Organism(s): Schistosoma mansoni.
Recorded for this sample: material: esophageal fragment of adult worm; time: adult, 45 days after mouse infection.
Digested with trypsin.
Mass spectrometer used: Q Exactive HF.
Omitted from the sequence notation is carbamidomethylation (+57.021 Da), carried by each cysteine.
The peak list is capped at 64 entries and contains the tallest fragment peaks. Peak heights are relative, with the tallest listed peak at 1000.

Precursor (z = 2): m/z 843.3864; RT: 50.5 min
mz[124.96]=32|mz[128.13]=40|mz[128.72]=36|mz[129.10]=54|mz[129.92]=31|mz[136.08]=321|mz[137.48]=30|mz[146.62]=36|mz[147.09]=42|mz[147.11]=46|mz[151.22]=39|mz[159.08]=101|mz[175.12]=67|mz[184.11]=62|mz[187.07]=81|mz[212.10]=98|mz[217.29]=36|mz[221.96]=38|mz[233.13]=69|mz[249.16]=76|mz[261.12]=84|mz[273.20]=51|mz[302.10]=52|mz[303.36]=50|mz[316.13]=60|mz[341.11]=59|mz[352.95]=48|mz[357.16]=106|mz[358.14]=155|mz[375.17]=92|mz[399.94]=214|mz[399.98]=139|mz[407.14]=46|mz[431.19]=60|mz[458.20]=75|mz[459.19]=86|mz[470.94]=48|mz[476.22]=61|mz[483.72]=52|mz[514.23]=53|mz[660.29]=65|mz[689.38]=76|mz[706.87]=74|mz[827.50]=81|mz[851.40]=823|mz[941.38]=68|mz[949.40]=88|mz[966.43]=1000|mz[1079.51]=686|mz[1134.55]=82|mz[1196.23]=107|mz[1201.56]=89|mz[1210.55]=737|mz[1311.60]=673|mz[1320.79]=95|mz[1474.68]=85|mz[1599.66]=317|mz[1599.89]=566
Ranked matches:
* NPYTMIDCSTLQSR	confident
Error: +2.0 ppm | Explained intensity: 63% | Bonds covered: 7 of 13 | Source protein: Putative alpha-actinin (A0A3Q0KE94) | Protein positions: 596-609 | Organism: Schistosoma mansoni | Measured neutral mass: 1684.758 Da | Order not shown by the fragments: N1-P2, C8-S13
Peak identities:
966.43: y8
851.40: y7
1210.55: y10
1079.51: y9
1311.60: y11
136.08: immonium Y
358.14: b3-17
357.16: b3-18
212.10: b2
375.17: b3
949.40: y8-17
459.19: b4-17
1474.68: y12
261.12: internal PY
458.20: b4-18
233.13: internal PY-28
175.12: y1
184.11: a2
476.22: b4
483.72: y8^2+